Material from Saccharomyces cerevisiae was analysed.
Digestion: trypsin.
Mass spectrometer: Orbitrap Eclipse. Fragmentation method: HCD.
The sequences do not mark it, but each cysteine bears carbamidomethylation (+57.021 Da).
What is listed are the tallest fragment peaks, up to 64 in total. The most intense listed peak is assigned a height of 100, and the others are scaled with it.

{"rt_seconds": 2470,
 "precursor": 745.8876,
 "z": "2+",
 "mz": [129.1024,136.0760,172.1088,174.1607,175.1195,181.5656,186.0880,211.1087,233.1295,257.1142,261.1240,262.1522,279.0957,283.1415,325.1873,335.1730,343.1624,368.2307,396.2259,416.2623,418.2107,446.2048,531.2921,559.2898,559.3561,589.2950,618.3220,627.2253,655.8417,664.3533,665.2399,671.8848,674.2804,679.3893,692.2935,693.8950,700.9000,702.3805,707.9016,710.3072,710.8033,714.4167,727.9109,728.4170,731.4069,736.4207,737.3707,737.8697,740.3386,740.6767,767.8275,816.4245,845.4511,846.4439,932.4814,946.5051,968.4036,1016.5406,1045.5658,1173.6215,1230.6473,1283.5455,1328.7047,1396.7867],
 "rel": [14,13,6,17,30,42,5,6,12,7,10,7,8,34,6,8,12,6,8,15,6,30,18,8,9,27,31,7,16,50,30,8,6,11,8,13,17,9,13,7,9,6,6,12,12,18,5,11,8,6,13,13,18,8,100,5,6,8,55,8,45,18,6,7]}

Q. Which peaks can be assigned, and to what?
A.
- 136.0760: imm Y
- 175.1195: y1
- 186.0880: internal GQ
- 233.1295: a2
- 261.1240: b2
- 283.1415: internal PGQ
- 396.2259: internal PGQI
- 416.2623: y3
- 418.2107: a4
- 446.2048: b4
- 531.2921: y4
- 559.2898: b5
- 618.3220: y5
- 655.8417: y12-17(2+)
- 664.3533: y12(2+)
- 731.4069: y6
- 737.3707: p-17(2+)
- 845.4511: y7
- 932.4814: y8
- 1045.5658: y9
- 1173.6215: y10
- 1230.6473: y11

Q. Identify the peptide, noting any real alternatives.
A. YPGQISNLSDK[Acetyl]AR, probability 0.99

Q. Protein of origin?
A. Uncharacterized membrane protein YGL140C (YGL140C, P53120), residues 960 to 972.